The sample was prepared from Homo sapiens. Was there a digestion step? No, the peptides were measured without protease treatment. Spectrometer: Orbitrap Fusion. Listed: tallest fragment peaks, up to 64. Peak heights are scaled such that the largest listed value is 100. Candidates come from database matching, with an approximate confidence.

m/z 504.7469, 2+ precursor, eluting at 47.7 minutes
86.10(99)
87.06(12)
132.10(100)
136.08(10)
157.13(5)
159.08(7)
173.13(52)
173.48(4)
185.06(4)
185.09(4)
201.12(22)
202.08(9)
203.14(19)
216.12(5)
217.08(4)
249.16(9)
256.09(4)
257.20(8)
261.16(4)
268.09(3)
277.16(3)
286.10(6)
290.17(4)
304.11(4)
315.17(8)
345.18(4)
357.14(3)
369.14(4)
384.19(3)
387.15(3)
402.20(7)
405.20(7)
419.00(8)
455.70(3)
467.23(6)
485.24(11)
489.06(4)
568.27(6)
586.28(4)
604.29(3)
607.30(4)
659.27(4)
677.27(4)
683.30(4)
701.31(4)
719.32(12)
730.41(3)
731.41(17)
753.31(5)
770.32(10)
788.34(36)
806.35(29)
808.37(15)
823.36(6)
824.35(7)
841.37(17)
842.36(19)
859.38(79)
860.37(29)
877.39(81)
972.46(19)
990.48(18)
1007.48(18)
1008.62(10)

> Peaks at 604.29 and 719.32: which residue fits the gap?
The separation is 115.03, consistent with aspartate (D) at residue mass 115.03.

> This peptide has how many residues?
The peptide has 10 residues.

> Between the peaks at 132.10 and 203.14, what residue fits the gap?
Gap 71.04: alanine (A), residue mass 71.04.

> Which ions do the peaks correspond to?
132.10 is y1+; 203.14 is y2+; 290.17 is y3+; 405.20 is y4+; 607.30 is y6+; 808.37 is y8+; 201.12 is b2+; 315.17 is b3+; 402.20 is b4+; 604.29 is b6+; 719.32 is b7+; 806.35 is b8+; 877.39 is b9+; 384.19 is b4-H2O+; 485.24 is b5-H2O+; 586.28 is b6-H2O+; 701.31 is b7-H2O+; 788.34 is b8-H2O+; 859.38 is b9-H2O+; 860.37 is b9-NH3+; 173.13 is a2+; 159.08 is internal SA; 202.08 is internal NS; 217.08 is internal TD; 286.10 is internal TDS-H2O; 304.11 is internal TDS; 86.10 is imm(L/I); 87.06 is imm(N)

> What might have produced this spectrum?
SLNSTTDSAL
Chance of being right: 0.99
Lower-ranked matches: none

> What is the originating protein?
Regulator of G-protein signaling 14 (RGS14, O43566), residues 557 to 566.

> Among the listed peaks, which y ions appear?
y1, y2, y3, y4, y6 and y8.

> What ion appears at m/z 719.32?
m/z 719.32: b7+, the first 7 residues (SLNSTTD), charge 1+.